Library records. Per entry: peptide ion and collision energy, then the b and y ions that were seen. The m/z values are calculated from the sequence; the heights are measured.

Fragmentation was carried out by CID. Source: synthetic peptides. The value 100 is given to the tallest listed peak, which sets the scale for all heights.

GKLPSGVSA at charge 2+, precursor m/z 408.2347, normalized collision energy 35
<peaks>
picco 177.087: 56 y2+
picco 186.124: 43 b2+
picco 242.150: 1 b5++
picco 276.155: 2 y3+
picco 299.208: 29 b3+
picco 320.195: 4 b7++
picco 333.177: 4 y4+
picco 363.711: 36 b8++
picco 396.261: 9 b4+
picco 420.209: 8 y5+
picco 483.293: 8 b5+
picco 517.262: 67 y6+
picco 540.314: 3 b6+
picco 630.346: 68 y7+
picco 639.382: 100 b7+
picco 726.414: 20 b8+
picco 758.441: 1 y8+
</peaks>

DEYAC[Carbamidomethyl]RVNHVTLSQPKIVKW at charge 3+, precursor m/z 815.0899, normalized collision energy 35
<peaks>
picco 245.077: 1 b2+
picco 273.176: 1 y4++
picco 333.192: 6 y2+
picco 337.223: 1 y5++
picco 385.750: 1 y6++
picco 398.158: 1 b6++
picco 408.140: 2 b3+
picco 432.261: 3 y3+
picco 479.177: 1 b4+
picco 493.295: 2 y8++
picco 504.714: 1 b8++
picco 545.345: 2 y4+
picco 573.243: 43 b9++
picco 600.361: 4 y10++
picco 622.777: 22 b10++
picco 639.208: 1 b5+
picco 649.895: 4 y11++
picco 673.301: 16 b11++
picco 673.440: 16 y5+
picco 718.425: 3 y12++
picco 729.843: 13 b12++
picco 770.492: 52 y6+
picco 773.359: 11 b13++
picco 775.446: 2 y13++
picco 795.309: 5 b6+
picco 837.389: 25 b14++
picco 885.915: 2 b15++
picco 894.377: 9 b7+
picco 898.551: 3 y7+
picco 903.031: 2 y15++
picco 949.963: 8 b16++
picco 983.046: 2 y16++
picco 985.583: 14 y8+
picco 1006.505: 24 b17++
picco 1008.420: 13 b8+
picco 1018.565: 6 y17++
picco 1056.039: 84 b18++
picco 1098.667: 7 y9+
picco 1100.096: 100 y18++
picco 1120.086: 51 b19++
picco 1145.479: 8 b9+
picco 1164.618: 1 y19++
picco 1199.715: 25 y10+
picco 1244.548: 5 b10+
picco 1298.783: 2 y11+
picco 1345.595: 1 b11+
picco 1435.842: 1 y12+
picco 1458.679: 2 b12+
picco 1545.711: 1 b13+
picco 1549.885: 1 y13+
picco 1648.953: 1 y14+
picco 1673.770: 2 b14+
picco 1965.085: 1 y16+
</peaks>

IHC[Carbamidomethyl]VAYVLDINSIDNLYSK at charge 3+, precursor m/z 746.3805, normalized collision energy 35
<peaks>
picco 234.145: 15 y2+
picco 251.150: 6 b2+
picco 370.185: 5 y6++
picco 372.679: 4 b6++
picco 397.208: 46 y3+
picco 422.213: 5 b7++
picco 426.727: 2 y7++
picco 470.243: 4 y8++
picco 478.755: 11 b8++
picco 510.249: 25 b4+
picco 510.292: 25 y4+
picco 527.264: 21 y9++
picco 536.268: 57 b9++
picco 581.286: 19 b5+
picco 583.806: 12 y10++
picco 592.810: 57 b10++
picco 624.335: 25 y5+
picco 641.320: 14 y11++
picco 649.832: 44 b11++
picco 693.348: 54 b12++
picco 697.862: 16 y12++
picco 739.362: 73 y6+
picco 807.403: 32 b14++
picco 828.928: 1 y14++
picco 843.418: 40 b7+
picco 852.446: 43 y7+
picco 864.425: 29 b15++
picco 864.446: 29 y15++
picco 920.967: 42 b16++
picco 939.478: 54 y8+
picco 956.502: 19 b8+
picco 993.996: 35 y17++
picco 1002.498: 100 b17++
picco 1046.014: 49 b18++
picco 1053.521: 82 y9+
picco 1071.529: 55 b9+
picco 1166.605: 8 y10+
picco 1184.613: 10 b10+
picco 1281.632: 9 y11+
picco 1298.656: 2 b11+
picco 1385.688: 1 b12+
</peaks>

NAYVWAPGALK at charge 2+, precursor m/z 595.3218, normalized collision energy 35
<peaks>
picco 186.087: 5 b2+
picco 243.158: 1 y5++
picco 260.197: 2 y2+
picco 331.234: 3 y3+
picco 349.151: 49 b3+
picco 388.255: 1 y4+
picco 421.250: 2 y8++
picco 448.219: 56 b4+
picco 485.308: 21 y5+
picco 502.782: 8 y9++
picco 538.300: 4 y10++
picco 556.345: 27 y6+
picco 634.298: 14 b5+
picco 705.336: 14 b6+
picco 742.425: 100 y7+
picco 802.388: 1 b7+
picco 841.493: 55 y8+
picco 859.410: 1 b8+
picco 930.447: 5 b9+
picco 1004.556: 25 y9+
picco 1043.531: 2 b10+
picco 1075.594: 1 y10+
</peaks>

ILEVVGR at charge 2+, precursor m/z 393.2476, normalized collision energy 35
<peaks>
picco 175.119: 1 y1+
picco 227.175: 38 b2+
picco 232.140: 6 y2+
picco 280.164: 1 y5++
picco 331.209: 10 y3+
picco 336.706: 2 y6++
picco 356.218: 9 b3+
picco 430.277: 18 y4+
picco 455.286: 5 b4+
picco 554.355: 3 b5+
picco 559.320: 100 y5+
picco 611.376: 1 b6+
picco 672.404: 7 y6+
</peaks>

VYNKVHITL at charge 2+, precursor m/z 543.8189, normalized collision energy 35
<peaks>
picco 233.150: 14 y2+
picco 242.150: 1 y4++
picco 253.142: 1 b4++
picco 263.139: 14 b2+
picco 291.684: 1 y5++
picco 346.234: 2 y3+
picco 371.206: 4 b6++
picco 377.182: 5 b3+
picco 427.748: 9 b7++
picco 478.272: 100 b8++
picco 483.293: 10 y4+
picco 494.285: 17 y8++
picco 505.277: 5 b4+
picco 582.361: 6 y5+
picco 604.345: 7 b5+
picco 710.456: 5 y6+
picco 741.404: 12 b6+
picco 824.499: 27 y7+
picco 854.488: 24 b7+
picco 955.536: 6 b8+
picco 987.562: 2 y8+
</peaks>

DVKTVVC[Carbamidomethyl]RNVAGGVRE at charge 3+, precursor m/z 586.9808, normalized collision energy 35
<peaks>
picco 172.102: 1 b3++
picco 202.119: 1 y3++
picco 215.103: 1 b2+
picco 259.140: 1 y5++
picco 272.160: 1 b5++
picco 304.162: 1 y2+
picco 343.198: 2 b3+
picco 344.193: 1 y7++
picco 401.214: 1 y8++
picco 401.710: 1 b7++
picco 403.230: 1 y3+
picco 444.245: 4 b4+
picco 460.251: 1 y4+
picco 479.265: 6 y9++
picco 479.761: 6 b8++
picco 517.273: 8 y5+
picco 536.782: 2 b9++
picco 543.314: 20 b5+
picco 559.280: 12 y10++
picco 588.310: 1 y6+
picco 608.814: 20 y11++
picco 621.835: 2 b11++
picco 642.382: 2 b6+
picco 650.346: 3 b12++
picco 658.349: 22 y12++
picco 678.856: 2 b13++
picco 687.378: 2 y7+
picco 708.872: 100 y13++
picco 728.390: 1 b14++
picco 772.920: 27 y14++
picco 801.421: 2 y8+
picco 802.413: 1 b7+
picco 806.441: 12 b15++
picco 822.454: 2 y15++
picco 957.522: 1 y9+
picco 958.514: 1 b8+
picco 1072.557: 1 b9+
picco 1117.553: 1 y10+
picco 1171.625: 1 b10+
</peaks>

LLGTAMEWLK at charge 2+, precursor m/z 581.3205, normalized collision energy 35
<peaks>
picco 227.175: 21 b2+
picco 260.197: 2 y2+
picco 284.197: 3 b3+
picco 385.245: 6 b4+
picco 389.202: 1 y6++
picco 439.726: 1 y7++
picco 446.276: 5 y3+
picco 456.282: 5 b5+
picco 468.236: 3 y8++
picco 524.778: 4 y9++
picco 575.319: 5 y4+
picco 587.322: 1 b6+
picco 706.359: 15 y5+
picco 716.365: 2 b7+
picco 777.396: 18 y6+
picco 878.444: 6 y7+
picco 902.444: 2 b8+
picco 935.466: 100 y8+
picco 1015.528: 5 b9+
picco 1048.550: 3 y9+
</peaks>

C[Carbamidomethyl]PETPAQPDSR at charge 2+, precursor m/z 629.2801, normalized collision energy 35
<peaks>
picco 258.091: 5 b2+
picco 262.151: 30 y2+
picco 301.648: 1 y5++
picco 337.167: 1 y6++
picco 377.178: 1 y3+
picco 385.693: 8 y7++
picco 387.133: 17 b3+
picco 436.217: 2 y8++
picco 474.231: 44 y4+
picco 488.181: 31 b4+
picco 500.738: 2 y9++
picco 549.265: 6 y10++
picco 585.234: 2 b5+
picco 602.289: 8 y5+
picco 656.271: 3 b6+
picco 673.326: 4 y6+
picco 770.379: 100 y7+
picco 784.329: 18 b7+
picco 871.427: 21 y8+
picco 881.382: 1 b8+
picco 996.409: 24 b9+
picco 1000.469: 9 y9+
picco 1083.441: 1 b10+
picco 1097.522: 1 y10+
</peaks>

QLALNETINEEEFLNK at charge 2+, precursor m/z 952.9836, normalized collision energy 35
<peaks>
picco 261.156: 1 y2+
picco 313.187: 7 b3+
picco 374.240: 10 y3+
picco 426.271: 4 b4+
picco 521.308: 26 y4+
picco 540.314: 4 b5+
picco 568.285: 1 y9++
picco 618.809: 1 y10++
picco 650.351: 18 y5+
picco 669.357: 6 b6+
picco 683.330: 1 y11++
picco 740.352: 5 y12++
picco 770.404: 6 b7+
picco 779.393: 26 y6+
picco 796.894: 9 y13++
picco 832.412: 12 y14++
picco 883.488: 11 b8+
picco 888.954: 6 y15++
picco 908.436: 18 y7+
picco 997.531: 3 b9+
picco 1022.479: 100 y8+
picco 1126.574: 5 b10+
picco 1135.563: 38 y9+
picco 1236.611: 71 y10+
picco 1255.616: 5 b11+
picco 1365.653: 34 y11+
picco 1384.659: 10 b12+
picco 1479.696: 47 y12+
picco 1531.728: 6 b13+
picco 1592.780: 17 y13+
picco 1644.812: 7 b14+
picco 1663.817: 20 y14+
picco 1758.854: 3 b15+
picco 1776.901: 1 y15+
</peaks>

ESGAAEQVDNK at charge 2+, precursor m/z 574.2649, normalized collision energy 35
<peaks>
picco 217.082: 17 b2+
picco 261.156: 30 y2+
picco 274.103: 4 b3+
picco 302.158: 6 y5++
picco 345.140: 11 b4+
picco 366.680: 7 y6++
picco 376.183: 90 y3+
picco 402.198: 22 y7++
picco 416.178: 32 b5+
picco 437.717: 21 y8++
picco 466.228: 45 y9++
picco 475.251: 78 y4+
picco 545.220: 44 b6+
picco 603.310: 74 y5+
picco 673.279: 10 b7+
picco 732.352: 100 y6+
picco 772.347: 20 b8+
picco 803.389: 74 y7+
picco 874.427: 12 y8+
picco 887.374: 19 b9+
picco 931.448: 21 y9+
picco 1001.417: 18 b10+
picco 1018.480: 9 y10+
</peaks>